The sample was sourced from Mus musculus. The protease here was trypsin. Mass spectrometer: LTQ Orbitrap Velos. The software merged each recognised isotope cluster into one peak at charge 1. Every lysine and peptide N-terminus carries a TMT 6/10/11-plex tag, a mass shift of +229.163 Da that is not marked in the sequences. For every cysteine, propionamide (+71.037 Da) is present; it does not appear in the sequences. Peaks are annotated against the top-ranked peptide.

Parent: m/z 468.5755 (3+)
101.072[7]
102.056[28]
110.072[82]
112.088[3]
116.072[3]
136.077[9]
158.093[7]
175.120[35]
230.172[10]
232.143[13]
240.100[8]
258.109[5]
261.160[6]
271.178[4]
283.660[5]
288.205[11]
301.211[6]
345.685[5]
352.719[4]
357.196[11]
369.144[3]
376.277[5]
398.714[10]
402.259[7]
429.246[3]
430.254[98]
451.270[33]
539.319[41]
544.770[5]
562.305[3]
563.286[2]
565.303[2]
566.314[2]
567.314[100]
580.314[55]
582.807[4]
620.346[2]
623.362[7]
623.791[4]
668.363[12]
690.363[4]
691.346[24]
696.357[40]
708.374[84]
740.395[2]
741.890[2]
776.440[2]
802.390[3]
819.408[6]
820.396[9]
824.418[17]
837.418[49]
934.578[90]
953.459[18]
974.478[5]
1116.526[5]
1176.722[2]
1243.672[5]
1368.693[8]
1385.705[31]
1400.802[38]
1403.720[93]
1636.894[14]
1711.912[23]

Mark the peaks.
[(175.120, "y1"), (288.205, "y2"), (451.270, "y3"), (580.314, "y4"), (708.374, "y5"), (837.418, "y6"), (974.478, "y7"), (301.211, "b1"), (430.254, "b2"), (567.314, "b3"), (696.357, "b4"), (824.418, "b5"), (953.459, "b6"), (1116.526, "b7"), (158.093, "y1-NH3"), (271.178, "y2-NH3"), (562.305, "y4-H2O"), (563.286, "y4-NH3"), (690.363, "y5-H2O"), (691.346, "y5-NH3"), (345.685, "y5-H2O²⁺"), (819.408, "y6-H2O"), (820.396, "y6-NH3"), (402.259, "a2"), (539.319, "a3"), (668.363, "a4"), (1403.720, "p"), (240.100, "internal EQ-H2O"), (258.109, "internal EQ"), (101.072, "imm. Q"), (102.056, "imm. E"), (110.072, "imm. H"), (112.088, "imm. R-NH3"), (136.077, "imm. Y"), (230.172, "intact tag")]

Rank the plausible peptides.
AEHEQEYIR (99%)

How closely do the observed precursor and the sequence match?
Error in ppm: +0.2 (calculated m/z 468.5754).

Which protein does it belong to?
non-specific serine/threonine protein kinase (Tnik, B2RY17), residues 440 to 448.

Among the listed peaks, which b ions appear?
b1, b2, b3, b4, b5, b6 and b7.

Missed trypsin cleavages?
No missed cleavages.